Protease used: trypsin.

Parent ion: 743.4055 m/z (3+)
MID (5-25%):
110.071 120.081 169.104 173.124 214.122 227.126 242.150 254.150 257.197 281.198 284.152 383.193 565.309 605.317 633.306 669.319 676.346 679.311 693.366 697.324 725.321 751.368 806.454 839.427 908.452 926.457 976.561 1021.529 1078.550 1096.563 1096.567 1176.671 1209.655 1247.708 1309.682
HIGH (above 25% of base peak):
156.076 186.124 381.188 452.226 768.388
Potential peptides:
1) NVPGVETANVASLGLLQLAPGAH [0.99]
Modifications: none; Molecular formula: C98H162N28O31; Error: -0.6 ppm; Intensity explained: 65%; Backbone bonds with an ion: 12 of 22; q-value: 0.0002; Measured neutral mass: 2227.195 Da
Interpreted peaks: 110.071 immonium H, 156.076 y1+, 186.124 a2+, 214.122 b2+, 242.150 internal-LQ, 254.150 internal-VPG, 381.188 y4+, 383.193 internal-PGVE, 452.226 y5+, 565.309 y6+, 676.346 y7-NH3+, 693.366 y7+, 751.368 b8-NH3+, 768.388 b8+, 806.454 y8+, 976.561 y10+, 1176.671 y12+, 1247.708 y13+, 1309.682 b14+